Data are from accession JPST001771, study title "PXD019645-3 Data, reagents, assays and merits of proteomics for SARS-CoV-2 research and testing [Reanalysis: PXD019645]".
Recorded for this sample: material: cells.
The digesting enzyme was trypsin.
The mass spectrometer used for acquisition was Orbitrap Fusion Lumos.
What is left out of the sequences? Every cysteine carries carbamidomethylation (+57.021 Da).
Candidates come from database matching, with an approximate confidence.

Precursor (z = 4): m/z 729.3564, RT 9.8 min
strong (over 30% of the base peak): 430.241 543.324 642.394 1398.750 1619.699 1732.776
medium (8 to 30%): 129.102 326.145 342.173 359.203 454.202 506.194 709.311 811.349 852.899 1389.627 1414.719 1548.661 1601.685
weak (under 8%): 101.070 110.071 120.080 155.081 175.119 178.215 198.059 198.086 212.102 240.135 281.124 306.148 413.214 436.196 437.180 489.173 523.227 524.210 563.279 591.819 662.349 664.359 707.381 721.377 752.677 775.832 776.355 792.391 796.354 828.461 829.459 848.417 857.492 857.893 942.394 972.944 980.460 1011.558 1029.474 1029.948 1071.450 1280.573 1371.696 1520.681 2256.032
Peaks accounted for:
- 175.119: y1
- 359.203: y3
- 430.241: y4
- 543.324: y5
- 642.394: y6
- 857.492: y8
- 591.819: y12²⁺
- 563.279: b5
- 662.349: b6
- 1280.573: b12
- 709.311: b13²⁺
- 1548.661: b14
- 1619.699: b15
- 1732.776: b16
- 1029.474: b20²⁺
- 342.173: y3-NH3
- 413.214: y4-NH3
- 240.135: b2-H2O
- 1601.685: b15-H2O
- 857.893: b16-H2O²⁺
- 155.081: int PG
- 212.102: int PGG
- 326.145: int PGGN
- 454.202: int PGGNQ
- 101.070: immonium Q
- 110.071: immonium H
- 120.080: immonium F
Assignment: KETGFVESAESDHMAIPGGNQSVLAPSR - good, 90%
Elemental formula: C123H196N36O44S
Share of listed intensity explained: 69%
Residues the ladder does not order: K1-F5, E7-D12, P17-N20, Q21-S22, P26-S27